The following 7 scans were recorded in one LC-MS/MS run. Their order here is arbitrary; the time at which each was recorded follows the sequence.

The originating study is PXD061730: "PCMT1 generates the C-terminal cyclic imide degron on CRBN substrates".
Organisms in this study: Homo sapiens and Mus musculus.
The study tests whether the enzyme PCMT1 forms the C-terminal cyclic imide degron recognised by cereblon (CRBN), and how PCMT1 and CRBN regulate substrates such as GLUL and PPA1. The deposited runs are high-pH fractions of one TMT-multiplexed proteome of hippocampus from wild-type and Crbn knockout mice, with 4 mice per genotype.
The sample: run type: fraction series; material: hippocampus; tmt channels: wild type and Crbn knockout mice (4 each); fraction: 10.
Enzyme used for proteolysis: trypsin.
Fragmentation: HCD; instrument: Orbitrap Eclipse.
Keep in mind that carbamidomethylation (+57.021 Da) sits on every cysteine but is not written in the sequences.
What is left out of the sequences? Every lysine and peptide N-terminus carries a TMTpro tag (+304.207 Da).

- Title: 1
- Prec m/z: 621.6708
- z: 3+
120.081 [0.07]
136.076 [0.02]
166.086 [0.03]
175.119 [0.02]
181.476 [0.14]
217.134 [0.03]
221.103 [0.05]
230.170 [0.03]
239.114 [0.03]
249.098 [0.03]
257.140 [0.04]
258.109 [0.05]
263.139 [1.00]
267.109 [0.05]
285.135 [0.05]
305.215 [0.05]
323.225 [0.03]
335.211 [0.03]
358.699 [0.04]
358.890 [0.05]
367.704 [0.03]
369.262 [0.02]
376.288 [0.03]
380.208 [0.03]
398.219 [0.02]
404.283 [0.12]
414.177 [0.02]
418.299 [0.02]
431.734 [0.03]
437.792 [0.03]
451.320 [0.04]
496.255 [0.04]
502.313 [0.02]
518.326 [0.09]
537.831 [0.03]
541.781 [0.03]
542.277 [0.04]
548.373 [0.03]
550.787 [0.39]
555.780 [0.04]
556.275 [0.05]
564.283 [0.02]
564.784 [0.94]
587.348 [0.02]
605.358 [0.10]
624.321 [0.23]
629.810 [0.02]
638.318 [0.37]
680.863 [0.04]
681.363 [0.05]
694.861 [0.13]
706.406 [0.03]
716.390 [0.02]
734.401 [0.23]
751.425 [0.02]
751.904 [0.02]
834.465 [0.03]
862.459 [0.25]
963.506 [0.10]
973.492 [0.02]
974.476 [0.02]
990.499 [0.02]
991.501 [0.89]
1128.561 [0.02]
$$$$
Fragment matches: 120.08: imm(F); 166.09: y1; 239.11: internal EH-CO; 249.10: internal EH-H2O; 257.14: internal HF-CO; 258.11: internal EQ; 263.14: y2; 267.11: internal EH; 285.14: internal HF; 305.22: tag ion; 376.29: a1; 398.22: internal HFL; 404.28: b1; 414.18: internal EHF; 518.33: b2; 555.78: b7-H2O^2; 556.28: b7-NH3^2; 564.78: b7^2; 587.35: b3-H2O; 605.36: b3; 629.81: b8-NH3^2; 638.32: b8^2; 694.86: b9^2; 706.41: a4; 716.39: b4-H2O; 734.40: b4; 834.47: a5; 862.46: b5; 963.51: a6; 973.49: b6-H2O; 974.48: b6-NH3; 991.50: b6; 1128.56: b7
Ranked matches:
1. VNSEQEHFLIVPF, secure
tR = 150.0 min

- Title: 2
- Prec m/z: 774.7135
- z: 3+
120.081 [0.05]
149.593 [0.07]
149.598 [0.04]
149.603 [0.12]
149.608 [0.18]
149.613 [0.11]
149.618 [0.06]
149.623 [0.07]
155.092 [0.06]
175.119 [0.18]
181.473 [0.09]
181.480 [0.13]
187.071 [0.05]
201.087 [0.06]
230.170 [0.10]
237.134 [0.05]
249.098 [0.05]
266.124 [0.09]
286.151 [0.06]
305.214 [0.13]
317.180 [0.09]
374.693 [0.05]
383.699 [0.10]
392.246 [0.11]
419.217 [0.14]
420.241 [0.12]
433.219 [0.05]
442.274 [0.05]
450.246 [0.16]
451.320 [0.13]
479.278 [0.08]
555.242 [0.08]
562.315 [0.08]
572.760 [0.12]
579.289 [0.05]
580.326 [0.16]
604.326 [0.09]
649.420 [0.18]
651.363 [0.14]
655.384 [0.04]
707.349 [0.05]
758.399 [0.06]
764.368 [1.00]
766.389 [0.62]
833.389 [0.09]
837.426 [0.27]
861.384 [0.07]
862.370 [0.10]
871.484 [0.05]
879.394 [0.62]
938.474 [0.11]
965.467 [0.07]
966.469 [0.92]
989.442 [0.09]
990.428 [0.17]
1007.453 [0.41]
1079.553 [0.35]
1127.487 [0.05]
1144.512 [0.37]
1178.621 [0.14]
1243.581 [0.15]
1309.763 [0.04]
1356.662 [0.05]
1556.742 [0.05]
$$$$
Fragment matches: 120.08: imm(F); 175.12: y1; 187.07: internal AD; 201.09: internal AE; 237.13: internal VH; 266.12: internal HQ; 286.15: y2-NH3; 305.21: tag ion; 392.25: b1; 433.22: y3-NH3; 450.25: y3; 479.28: b2; 562.32: b3-H2O; 572.76: y9^2; 579.29: y4; 580.33: b3; 651.36: b4; 707.35: y5; 764.37: y6; 766.39: b5; 837.43: b6; 861.38: y7-H2O; 862.37: y7-NH3; 879.39: y7; 938.47: a7; 966.47: b7; 989.44: y8-H2O; 990.43: y8-NH3; 1007.45: y8; 1079.55: b8; 1127.49: y9-NH3; 1144.51: y9; 1178.62: b9; 1243.58: y10; 1356.66: y11; 1556.74: y13
Ranked matches:
1. SSTADAELVHQN[+0.9840]GQEFQR, secure
tR = 79.7 min

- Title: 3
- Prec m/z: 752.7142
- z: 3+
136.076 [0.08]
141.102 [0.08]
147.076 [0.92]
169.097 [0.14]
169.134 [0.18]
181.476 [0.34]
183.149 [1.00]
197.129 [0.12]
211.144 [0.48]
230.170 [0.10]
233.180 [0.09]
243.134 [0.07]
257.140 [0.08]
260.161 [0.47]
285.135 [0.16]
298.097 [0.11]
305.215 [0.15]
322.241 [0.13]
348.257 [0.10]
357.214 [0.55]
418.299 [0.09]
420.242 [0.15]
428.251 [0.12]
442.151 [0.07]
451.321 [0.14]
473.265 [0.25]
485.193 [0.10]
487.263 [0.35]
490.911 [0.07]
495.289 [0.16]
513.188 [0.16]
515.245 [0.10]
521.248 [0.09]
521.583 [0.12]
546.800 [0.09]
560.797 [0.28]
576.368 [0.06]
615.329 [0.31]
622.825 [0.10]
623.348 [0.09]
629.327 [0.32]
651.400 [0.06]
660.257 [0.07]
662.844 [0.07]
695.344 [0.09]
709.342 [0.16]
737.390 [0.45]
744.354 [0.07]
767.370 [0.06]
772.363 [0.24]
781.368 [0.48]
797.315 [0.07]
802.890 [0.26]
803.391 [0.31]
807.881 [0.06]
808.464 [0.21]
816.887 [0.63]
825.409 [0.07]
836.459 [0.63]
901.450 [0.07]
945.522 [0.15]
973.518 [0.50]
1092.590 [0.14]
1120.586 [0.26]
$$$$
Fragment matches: 141.10: internal AP-CO; 147.08: y1; 169.10: internal AP; 169.13: internal PV-CO; 183.15: internal PL-CO; 197.13: internal PV; 211.14: internal PL; 243.13: y2-NH3; 257.14: internal HF-CO; 260.16: y2; 285.14: internal HF; 298.10: internal HC; 305.22: tag ion; 357.21: y3; 428.25: y4; 442.15: internal HCSG; 487.26: b5^2; 495.29: b1; 560.80: b6^2; 623.35: b2; 629.33: b7^2; 709.34: b8^2; 737.39: b3; 772.36: b10-H2O^2; 781.37: b10^2; 807.88: b11-H2O^2; 808.46: a4; 816.89: b11^2; 836.46: b4; 945.52: a5; 973.52: b5; 1092.59: a6; 1120.59: b6
Ranked matches:
1. W[+3.9949]QNVHFHCSGAPVAPLQ, probable
tR = 109.6 min

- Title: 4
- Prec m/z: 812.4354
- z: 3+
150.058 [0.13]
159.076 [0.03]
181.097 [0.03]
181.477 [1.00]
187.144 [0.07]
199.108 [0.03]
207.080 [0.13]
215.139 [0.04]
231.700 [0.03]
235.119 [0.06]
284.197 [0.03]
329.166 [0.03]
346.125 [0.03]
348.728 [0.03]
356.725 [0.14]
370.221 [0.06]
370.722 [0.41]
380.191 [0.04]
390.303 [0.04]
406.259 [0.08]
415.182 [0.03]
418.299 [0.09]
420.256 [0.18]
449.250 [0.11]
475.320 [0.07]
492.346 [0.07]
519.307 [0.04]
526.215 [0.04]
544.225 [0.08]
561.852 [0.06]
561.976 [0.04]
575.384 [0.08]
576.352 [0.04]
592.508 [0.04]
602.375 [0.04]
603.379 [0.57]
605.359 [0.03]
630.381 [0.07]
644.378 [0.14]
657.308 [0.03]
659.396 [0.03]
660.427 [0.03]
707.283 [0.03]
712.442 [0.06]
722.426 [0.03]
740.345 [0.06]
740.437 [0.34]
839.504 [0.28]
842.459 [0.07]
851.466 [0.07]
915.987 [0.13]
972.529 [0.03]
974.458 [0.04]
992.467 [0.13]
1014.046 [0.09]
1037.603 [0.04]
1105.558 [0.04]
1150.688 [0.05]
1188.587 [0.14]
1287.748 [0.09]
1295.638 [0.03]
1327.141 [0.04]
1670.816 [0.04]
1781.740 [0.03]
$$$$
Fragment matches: 150.06: y1; 181.10: internal PT-H2O; 187.14: internal TL-CO; 199.11: internal PT; 207.08: y2; 215.14: internal TL; 235.12: internal HP; 346.13: internal SEE; 370.72: b4^2; 390.30: a1; 415.18: internal PTSE; 418.30: b1; 420.26: b5^2; 449.25: internal PTLH; 475.32: b2; 519.31: b7^2; 544.23: internal PTSEE; 575.38: a3; 603.38: b3; 644.38: b9^2; 657.31: internal PTSEEL; 712.44: a4; 722.43: b4-H2O; 740.44: b4; 839.50: b5; 842.46: b13-H2O^2; 851.47: b13^2; 915.99: b14^2; 972.53: b15^2; 1014.05: b16-H2O^2; 1037.60: b7; 1150.69: b8; 1287.75: b9
Ranked matches:
1. LGQHVPTLHPTSEELTIAGM, secure
tR = 128.0 min

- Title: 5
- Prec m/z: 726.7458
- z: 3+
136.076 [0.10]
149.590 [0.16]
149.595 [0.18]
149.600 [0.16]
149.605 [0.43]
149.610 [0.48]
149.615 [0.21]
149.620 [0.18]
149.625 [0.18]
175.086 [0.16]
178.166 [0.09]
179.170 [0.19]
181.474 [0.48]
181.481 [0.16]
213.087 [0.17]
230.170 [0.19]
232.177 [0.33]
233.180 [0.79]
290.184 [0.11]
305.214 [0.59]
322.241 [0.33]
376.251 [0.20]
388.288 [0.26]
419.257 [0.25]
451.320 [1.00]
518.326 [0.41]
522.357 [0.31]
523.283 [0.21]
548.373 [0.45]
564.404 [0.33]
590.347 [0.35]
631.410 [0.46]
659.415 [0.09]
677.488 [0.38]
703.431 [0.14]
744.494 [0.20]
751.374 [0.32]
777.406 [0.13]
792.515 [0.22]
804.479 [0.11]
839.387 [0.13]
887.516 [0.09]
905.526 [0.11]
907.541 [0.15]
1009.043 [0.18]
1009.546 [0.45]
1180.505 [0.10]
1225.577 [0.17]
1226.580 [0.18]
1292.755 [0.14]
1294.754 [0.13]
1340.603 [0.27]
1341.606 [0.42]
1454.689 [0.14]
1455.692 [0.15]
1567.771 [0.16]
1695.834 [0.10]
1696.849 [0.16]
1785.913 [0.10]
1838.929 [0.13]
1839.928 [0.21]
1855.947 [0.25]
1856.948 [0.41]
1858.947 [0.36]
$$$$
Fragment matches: 305.21: tag ion; 451.32: y1; 523.28: b1; 564.40: y2; 677.49: y3; 751.37: b7^2; 792.52: y4; 839.39: b4; 907.54: y5
Ranked matches:
1. W[+31.9898]SDNKDDILK, probable
tR = 111.5 min

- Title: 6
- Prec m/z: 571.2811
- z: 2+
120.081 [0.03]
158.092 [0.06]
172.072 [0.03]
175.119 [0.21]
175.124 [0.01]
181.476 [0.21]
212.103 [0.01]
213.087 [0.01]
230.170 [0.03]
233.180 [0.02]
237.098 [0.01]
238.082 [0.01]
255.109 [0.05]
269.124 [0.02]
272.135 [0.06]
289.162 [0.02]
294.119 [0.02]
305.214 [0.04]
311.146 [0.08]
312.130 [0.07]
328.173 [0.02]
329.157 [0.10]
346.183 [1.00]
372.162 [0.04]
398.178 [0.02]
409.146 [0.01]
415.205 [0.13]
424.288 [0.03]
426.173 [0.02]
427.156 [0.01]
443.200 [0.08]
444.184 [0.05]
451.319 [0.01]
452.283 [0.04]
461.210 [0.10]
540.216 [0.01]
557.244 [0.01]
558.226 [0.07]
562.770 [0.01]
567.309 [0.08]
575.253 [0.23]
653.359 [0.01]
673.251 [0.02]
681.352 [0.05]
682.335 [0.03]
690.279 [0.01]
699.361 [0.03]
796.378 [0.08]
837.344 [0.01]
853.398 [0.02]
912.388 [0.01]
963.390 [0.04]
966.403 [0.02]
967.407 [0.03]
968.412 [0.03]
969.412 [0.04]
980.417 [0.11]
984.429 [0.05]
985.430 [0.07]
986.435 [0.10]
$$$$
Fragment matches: 120.08: imm(F); 158.09: y1-NH3; 172.07: internal GN; 175.12: y1; 272.14: y2-NH3; 289.16: y2; 305.21: tag ion; 328.17: y3-H2O; 329.16: y3-NH3; 346.18: y3; 424.29: a1; 443.20: y4-H2O; 444.18: y4-NH3; 452.28: b1; 461.21: y4; 558.23: y5-NH3; 562.77: precursor-NH3^2; 567.31: b2; 575.25: y5; 653.36: a3; 673.25: y6-NH3; 681.35: b3; 690.28: y6; 796.38: b4; 853.40: b5
Ranked matches:
1. FDNN[+0.9840]GNR, secure
tR = 48.1 min

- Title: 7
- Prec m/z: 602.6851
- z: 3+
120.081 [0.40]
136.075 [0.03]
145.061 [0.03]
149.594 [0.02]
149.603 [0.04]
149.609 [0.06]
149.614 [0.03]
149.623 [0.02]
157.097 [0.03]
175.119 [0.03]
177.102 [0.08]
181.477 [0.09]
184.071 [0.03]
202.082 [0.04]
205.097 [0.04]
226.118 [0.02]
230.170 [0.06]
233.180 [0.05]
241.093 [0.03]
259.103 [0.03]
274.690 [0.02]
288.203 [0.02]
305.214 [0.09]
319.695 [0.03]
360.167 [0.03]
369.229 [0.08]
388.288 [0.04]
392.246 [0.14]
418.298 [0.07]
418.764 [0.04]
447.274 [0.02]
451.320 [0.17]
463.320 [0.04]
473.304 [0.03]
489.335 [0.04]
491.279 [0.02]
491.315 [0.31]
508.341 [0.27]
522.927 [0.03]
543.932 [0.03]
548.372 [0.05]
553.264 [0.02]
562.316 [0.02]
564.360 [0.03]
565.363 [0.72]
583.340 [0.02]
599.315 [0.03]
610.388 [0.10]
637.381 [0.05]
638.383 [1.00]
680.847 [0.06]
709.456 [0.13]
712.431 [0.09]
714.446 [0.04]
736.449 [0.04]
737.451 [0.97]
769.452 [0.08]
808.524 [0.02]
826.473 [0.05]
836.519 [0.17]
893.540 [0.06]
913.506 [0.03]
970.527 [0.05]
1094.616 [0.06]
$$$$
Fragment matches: 120.08: imm(F); 145.06: internal GS; 157.10: internal VG; 177.10: internal GF-CO; 184.07: internal GSG-H2O; 202.08: internal GSG; 205.10: internal GF; 259.10: internal GSGG; 305.21: tag ion; 392.25: b1; 451.32: y1; 463.32: a2; 473.30: b2-H2O; 491.32: b2; 508.34: y2; 565.36: y3; 610.39: a3; 638.38: b3; 709.46: a4; 712.43: y4; 737.45: b4; 769.45: y5; 808.52: a5; 826.47: y6; 836.52: b5; 893.54: b6; 913.51: y7; 970.53: y8; 1094.62: b9
Ranked matches:
1. SVFVVGSGGFGGK, secure
tR = 121.4 min